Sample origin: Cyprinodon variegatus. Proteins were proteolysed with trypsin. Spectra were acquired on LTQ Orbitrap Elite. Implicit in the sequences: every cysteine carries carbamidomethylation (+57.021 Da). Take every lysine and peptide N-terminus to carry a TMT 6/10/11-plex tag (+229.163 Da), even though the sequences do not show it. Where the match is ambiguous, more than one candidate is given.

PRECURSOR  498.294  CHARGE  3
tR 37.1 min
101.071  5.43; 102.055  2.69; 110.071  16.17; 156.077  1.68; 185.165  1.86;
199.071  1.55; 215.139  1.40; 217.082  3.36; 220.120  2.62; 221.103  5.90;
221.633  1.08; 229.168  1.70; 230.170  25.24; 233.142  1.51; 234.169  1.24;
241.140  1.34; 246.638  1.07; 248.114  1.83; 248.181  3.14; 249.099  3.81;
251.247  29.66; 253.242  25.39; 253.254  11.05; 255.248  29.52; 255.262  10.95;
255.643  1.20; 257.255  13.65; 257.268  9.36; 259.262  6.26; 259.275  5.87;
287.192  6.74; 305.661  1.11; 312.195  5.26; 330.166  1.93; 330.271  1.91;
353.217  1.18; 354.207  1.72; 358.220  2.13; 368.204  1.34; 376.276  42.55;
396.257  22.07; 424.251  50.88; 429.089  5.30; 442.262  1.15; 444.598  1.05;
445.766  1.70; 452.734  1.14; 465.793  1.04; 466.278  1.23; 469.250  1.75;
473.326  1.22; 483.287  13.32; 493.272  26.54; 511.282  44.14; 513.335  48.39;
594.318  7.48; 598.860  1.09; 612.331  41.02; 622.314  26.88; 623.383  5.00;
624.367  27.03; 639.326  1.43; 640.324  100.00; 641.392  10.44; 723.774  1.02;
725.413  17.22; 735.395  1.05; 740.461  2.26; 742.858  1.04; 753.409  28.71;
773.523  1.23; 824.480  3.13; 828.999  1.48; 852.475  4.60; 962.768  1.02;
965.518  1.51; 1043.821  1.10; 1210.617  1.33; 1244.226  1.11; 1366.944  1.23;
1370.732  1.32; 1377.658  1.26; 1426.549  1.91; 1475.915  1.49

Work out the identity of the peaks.
376.276 [y(1) +K], 513.335 [y(2) +H], 641.392 [y(3) +Q], 740.461 [y(4) +V], 287.192 [b(1) +G], 424.251 [b(2) +H], 511.282 [b(3) +S], 640.324 [b(4) +E], 753.409 [b(5) +L], 852.475 [b(6) +V], 623.383 [y(3)-H2O], 624.367 [y(3)-NH3], 493.272 [b(3)-H2O], 622.314 [b(4)-H2O], 735.395 [b(5)-H2O], 368.204 [b(5)-H2O 2+], 396.257 [a(2)], 483.287 [a(3)], 612.331 [a(4)], 725.413 [a(5)], 824.480 [a(6)], 199.071 [internal SE-H2O], 217.082 [internal SE], 330.166 [internal SEL], 101.071 [immonium Q], 102.055 [immonium E], 110.071 [immonium H], 230.170 [cleaved tag]

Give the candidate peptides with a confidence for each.
GHSELVQHK (99%)

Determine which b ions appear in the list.
b1, b2, b3, b4, b5 and b6.

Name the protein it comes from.
Betaine--homocysteine S-methyltransferase 1-like (A0A3Q2CUE2), residues 371 to 379 (not unique: other genes encoding it, 2).